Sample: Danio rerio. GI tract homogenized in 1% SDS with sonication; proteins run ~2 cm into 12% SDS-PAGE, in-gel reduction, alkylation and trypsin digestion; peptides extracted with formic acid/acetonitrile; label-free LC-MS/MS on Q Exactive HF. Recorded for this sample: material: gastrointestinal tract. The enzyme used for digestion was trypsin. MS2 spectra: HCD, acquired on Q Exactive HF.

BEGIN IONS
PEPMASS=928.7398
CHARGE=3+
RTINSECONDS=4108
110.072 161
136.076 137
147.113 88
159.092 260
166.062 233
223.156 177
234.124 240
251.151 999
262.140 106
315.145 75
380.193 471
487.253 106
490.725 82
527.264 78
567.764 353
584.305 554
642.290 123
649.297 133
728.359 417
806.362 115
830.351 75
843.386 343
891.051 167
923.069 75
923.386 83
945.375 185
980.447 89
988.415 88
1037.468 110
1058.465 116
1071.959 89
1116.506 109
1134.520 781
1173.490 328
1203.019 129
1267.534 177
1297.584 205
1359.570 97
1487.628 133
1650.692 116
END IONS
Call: LHEFDGMDIDWQYPGHN[Deamidated]GSPPQDK (confident, 99%)
Theoretical neutral mass: 2783.1922 Da | Mass error: +1.9 ppm | Explained intensity: 92% | Source protein: chitinase (chia.1, Q7ZVF1) | Position in protein: 130-153 | Measured neutral mass: 2783.198 Da | Residues the ladder does not order: G6-M7, G18-S19, P21-Q22
Ion assignments:
* 110.072 = imm. H
* 136.076 = imm. Y
* 147.113 = y1
* 159.092 = imm. W
* 223.156 = a2
* 251.151 = b2
* 262.140 = y2
* 315.145 = internal WQ
* 380.193 = b3
* 487.253 = y4
* 490.725 = y9(2+)
* 527.264 = b4
* 567.764 = y11(2+)
* 584.305 = y5
* 642.290 = b5
* 649.297 = y12(2+)
* 728.359 = y7
* 806.362 = y14(2+)
* 830.351 = b7
* 843.386 = y8
* 891.051 = y23(3+)
* 923.069 = p-NH3(3+)
* 945.375 = b8
* 980.447 = y9
* 1037.468 = y10
* 1058.465 = b9
* 1071.959 = y19(2+)
* 1116.506 = y11-H2O
* 1134.520 = y11
* 1173.490 = b10
* 1203.019 = y21(2+)
* 1267.534 = y22(2+)
* 1297.584 = y12
* 1359.570 = b11
* 1487.628 = b12
* 1650.692 = b13